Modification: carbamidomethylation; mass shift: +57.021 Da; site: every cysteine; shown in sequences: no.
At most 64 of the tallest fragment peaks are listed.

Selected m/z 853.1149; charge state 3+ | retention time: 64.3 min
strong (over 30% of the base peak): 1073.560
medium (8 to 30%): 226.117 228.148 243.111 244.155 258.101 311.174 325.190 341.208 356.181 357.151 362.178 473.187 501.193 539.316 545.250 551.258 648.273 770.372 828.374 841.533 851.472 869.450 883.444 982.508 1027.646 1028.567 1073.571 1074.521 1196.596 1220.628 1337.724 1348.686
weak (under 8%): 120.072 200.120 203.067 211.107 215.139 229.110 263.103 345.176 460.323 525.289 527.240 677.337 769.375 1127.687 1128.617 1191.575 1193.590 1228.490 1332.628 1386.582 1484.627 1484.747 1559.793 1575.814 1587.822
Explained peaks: 311.174 (b3-H2O), 527.240 (b5-H2O), 545.250 (b5), 770.372 (b7), 869.450 (b8), 982.508 (b9), 1073.571 (y9), 1220.628 (y10), 1337.724 (b12), 1348.686 (y11), 1484.747 (b13), 1575.814 (y13)
What it could be:
- LSQESPQVLLNQFPCENLLTVK (0.90)
PTMs: only the fixed ones
Theoretical neutral mass: 2556.3258 Da
Explained intensity: 26%
Residues whose order the peaks leave open: L1-S5, P6-Q7, L10-N11, P14-K22

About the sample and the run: Enzymatic digestion was performed using trypsin.